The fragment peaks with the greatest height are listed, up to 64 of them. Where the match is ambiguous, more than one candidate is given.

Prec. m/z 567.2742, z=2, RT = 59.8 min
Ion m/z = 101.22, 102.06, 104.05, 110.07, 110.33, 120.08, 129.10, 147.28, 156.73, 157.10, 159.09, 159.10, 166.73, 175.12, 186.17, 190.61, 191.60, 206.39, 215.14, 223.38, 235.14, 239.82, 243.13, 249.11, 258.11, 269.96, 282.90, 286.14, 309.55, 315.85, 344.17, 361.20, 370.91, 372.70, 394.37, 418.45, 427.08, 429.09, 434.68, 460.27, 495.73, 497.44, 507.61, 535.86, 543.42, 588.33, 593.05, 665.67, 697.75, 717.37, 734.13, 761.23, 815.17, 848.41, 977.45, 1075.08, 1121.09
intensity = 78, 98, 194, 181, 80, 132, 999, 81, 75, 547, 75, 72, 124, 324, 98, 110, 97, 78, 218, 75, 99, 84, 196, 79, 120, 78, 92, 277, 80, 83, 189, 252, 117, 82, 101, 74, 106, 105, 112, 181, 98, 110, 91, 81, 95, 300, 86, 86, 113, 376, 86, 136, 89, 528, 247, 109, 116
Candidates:
#1 [+43.0058]-LEMEQVWR (firm)
Molecular formula: C49H76N14O15S
Precursor error: +0.3 ppm
Share of listed intensity explained: 52%
Bond coverage: 7 of 7
Protein match: Lysosomal alpha-mannosidase (MAN2B1, O00754)
Neutral mass: 1132.534 Da
Peaks accounted for: 102.06 [imm. E] | 104.05 [imm. M] | 129.10 [a1] | 157.10 [b1] | 159.09 [imm. W] | 175.12 [y1] | 258.11 [int EQ] | 286.14 [b2] | 344.17 [y2-17] | 361.20 [y2] | 460.27 [y3] | 588.33 [y4] | 717.37 [y5] | 848.41 [y6] | 977.45 [y7]

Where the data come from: The sample originates from Homo sapiens. Sample conditions: clinical group: histologically normal; time: adult; material: monocytes; extract: basic reversed-phase peptide fractionation; method: basic reversed-phase fractionation, LTQ Orbitrap Velos; fraction: 06. Cleaved with trypsin. Fragmentation used: HCD.